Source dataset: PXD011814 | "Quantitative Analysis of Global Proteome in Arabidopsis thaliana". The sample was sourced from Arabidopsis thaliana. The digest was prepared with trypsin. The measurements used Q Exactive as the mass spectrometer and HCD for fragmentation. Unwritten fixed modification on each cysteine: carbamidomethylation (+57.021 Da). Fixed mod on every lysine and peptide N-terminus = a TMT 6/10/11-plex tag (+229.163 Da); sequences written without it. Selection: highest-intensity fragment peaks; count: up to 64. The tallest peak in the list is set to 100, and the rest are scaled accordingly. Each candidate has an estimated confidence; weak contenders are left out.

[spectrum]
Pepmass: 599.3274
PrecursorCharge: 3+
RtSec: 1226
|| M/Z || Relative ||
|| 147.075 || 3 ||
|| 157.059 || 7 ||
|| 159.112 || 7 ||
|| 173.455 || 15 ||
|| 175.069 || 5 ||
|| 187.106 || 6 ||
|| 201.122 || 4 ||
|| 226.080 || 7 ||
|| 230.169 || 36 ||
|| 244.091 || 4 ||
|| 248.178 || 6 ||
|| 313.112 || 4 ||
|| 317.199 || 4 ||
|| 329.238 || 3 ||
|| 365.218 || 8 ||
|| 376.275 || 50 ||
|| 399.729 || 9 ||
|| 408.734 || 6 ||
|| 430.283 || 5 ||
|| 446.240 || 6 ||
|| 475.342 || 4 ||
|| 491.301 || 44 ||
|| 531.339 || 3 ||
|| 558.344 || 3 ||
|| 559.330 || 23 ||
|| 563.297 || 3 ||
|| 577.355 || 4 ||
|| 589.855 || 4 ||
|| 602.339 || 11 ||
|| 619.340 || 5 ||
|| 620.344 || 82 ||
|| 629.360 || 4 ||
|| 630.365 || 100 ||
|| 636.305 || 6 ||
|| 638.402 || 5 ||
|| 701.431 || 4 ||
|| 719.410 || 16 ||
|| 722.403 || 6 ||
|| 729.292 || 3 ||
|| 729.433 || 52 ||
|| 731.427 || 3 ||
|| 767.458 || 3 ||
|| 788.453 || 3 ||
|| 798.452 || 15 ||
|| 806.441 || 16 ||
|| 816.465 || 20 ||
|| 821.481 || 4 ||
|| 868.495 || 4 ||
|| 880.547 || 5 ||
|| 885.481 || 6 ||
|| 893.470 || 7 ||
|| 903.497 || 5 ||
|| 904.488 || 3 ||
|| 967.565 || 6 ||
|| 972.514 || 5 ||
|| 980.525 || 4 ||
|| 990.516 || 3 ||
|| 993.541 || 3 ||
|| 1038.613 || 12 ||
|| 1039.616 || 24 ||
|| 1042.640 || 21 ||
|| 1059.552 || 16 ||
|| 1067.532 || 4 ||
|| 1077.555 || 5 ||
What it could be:
  ESLAVSSSSVEDK	98%
Modified residues: only the fixed ones
Monoisotopic mass: 1794.9617 Da
Mass error: -0.7 ppm
Share of listed intensity explained: 73%
Backbone bonds with an ion: 11 of 12
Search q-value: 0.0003
Marked peaks:
- 147.075: internal-SS-CO
- 157.059: internal-SS-H2O
- 159.112: internal-VS-CO
- 175.069: internal-SS
- 187.106: internal-VS
- 201.122: internal-SL
- 230.169: tag ion
- 376.275: y1+
- 446.240: b2+
- 491.301: y2+
- 531.339: a3+
- 559.330: b3+
- 602.339: y3-H2O+
- 620.344: y3+
- 630.365: b4+
- 719.410: y4+
- 729.433: b5+
- 798.452: b6-H2O+
- 806.441: y5+
- 816.465: b6+
- 885.481: b7-H2O+
- 893.470: y6+
- 903.497: b7+
- 972.514: b8-H2O+
- 980.525: y7+
- 990.516: b8+
- 1059.552: b9-H2O+
- 1067.532: y8+
- 1077.555: b9+